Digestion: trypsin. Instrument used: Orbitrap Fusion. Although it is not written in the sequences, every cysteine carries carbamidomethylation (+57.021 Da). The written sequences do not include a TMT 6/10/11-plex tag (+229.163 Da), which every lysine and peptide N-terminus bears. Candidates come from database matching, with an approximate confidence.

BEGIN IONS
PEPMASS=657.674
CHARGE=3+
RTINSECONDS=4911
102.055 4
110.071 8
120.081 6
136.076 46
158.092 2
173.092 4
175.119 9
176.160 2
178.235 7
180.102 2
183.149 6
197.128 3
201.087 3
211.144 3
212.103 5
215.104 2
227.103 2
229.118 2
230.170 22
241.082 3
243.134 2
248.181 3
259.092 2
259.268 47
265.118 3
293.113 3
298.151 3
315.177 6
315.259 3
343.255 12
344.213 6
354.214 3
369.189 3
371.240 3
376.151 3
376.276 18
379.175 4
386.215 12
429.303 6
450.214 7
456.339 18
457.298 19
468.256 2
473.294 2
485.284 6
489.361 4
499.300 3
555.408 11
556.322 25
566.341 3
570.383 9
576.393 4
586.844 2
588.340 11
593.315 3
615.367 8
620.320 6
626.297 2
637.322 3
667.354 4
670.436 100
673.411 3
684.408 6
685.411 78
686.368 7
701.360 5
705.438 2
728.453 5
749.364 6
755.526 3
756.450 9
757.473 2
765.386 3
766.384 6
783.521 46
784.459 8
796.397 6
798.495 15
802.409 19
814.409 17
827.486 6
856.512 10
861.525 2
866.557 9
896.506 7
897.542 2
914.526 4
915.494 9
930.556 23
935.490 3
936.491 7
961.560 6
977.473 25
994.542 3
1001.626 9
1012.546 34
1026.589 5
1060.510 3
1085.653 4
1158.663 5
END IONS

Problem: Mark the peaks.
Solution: 175.119 y1+ +R, 379.175 y3+ +GM(ox), 450.214 y4+ +A, 620.320 y6+ +GL, 749.364 y7+ +E, 343.255 b1+ +L, 456.339 b2+ +I, 555.408 b3+ +V, 670.436 b4+ +D, 783.521 b5+ +L, 930.556 b6+ +M(ox), 158.092 y1-NH3+, 315.177 y3-CH4SO+, 386.215 y4-CH4SO+, 499.300 y5-CH4SO+, 556.322 y6-CH4SO+, 814.409 y8-CH4SO+, 977.473 y9-CH4SO+, 866.557 b6-CH4SO+, 1158.663 b8-CH4SO+, 315.259 a1+, 755.526 a5+, 102.055 imm. E, 136.076 imm. Y, 230.170 whole tag

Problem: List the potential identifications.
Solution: LIVDLM(ox)YEEGLAGM(ox)R
Match confidence: 99%

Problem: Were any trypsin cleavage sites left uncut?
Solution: Zero missed sites.

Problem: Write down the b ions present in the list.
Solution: b1, b2, b3, b4, b5 and b6.